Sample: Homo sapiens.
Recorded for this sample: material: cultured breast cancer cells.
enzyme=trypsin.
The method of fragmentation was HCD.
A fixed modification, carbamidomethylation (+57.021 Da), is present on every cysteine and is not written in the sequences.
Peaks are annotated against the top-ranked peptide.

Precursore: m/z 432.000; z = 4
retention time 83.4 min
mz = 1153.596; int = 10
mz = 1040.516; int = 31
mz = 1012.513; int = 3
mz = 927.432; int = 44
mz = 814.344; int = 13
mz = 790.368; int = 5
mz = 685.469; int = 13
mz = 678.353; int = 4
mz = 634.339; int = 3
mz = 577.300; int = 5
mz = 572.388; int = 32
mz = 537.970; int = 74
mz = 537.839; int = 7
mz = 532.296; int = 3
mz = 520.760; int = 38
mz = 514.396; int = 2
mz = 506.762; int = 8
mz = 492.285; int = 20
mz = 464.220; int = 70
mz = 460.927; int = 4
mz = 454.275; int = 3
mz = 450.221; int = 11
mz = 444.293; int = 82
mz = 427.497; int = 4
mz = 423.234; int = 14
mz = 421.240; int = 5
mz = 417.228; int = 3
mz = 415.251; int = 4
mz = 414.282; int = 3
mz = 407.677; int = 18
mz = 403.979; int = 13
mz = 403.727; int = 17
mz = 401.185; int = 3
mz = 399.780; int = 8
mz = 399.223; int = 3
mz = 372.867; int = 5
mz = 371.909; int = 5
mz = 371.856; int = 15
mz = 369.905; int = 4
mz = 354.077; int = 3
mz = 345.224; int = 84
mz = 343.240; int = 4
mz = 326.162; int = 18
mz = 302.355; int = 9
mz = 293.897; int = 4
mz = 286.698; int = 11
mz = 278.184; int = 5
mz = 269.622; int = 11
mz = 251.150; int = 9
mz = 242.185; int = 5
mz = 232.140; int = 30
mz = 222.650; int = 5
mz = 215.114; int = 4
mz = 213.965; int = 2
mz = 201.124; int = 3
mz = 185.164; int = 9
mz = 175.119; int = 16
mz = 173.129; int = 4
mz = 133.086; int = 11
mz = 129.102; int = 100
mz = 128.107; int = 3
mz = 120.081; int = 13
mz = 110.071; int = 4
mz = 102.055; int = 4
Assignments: 175.119 = y1, 232.140 = y2, 345.224 = y3, 444.293 = y4, 222.650 = y4 2+, 572.388 = y5, 286.698 = y5 2+, 685.469 = y6, 343.240 = y6 2+, 399.780 = y7 2+, 537.839 = y9 2+, 492.285 = y12 3+, 537.970 = y13 3+, 403.727 = y13 4+, 251.150 = b2, 326.162 = b5 2+, 927.432 = b7, 464.220 = b7 2+, 1040.516 = b8, 520.760 = b8 2+, 1153.596 = b9, 577.300 = b9 2+, 460.927 = b11 3+, 215.114 = y2-NH3, 278.184 = y5-NH3 2+, 427.497 = p-H2O 4+, 242.185 = int(LK), 102.055 = imm(E), 110.071 = imm(H), 120.081 = imm(F), 403.979 = y13 4+ iso1
Peptide candidates:
1. LHREDFEILKVIGR (0.50)
2. LHREDFEIIKVIGR (0.50)
Observed mass: 1723.971 Da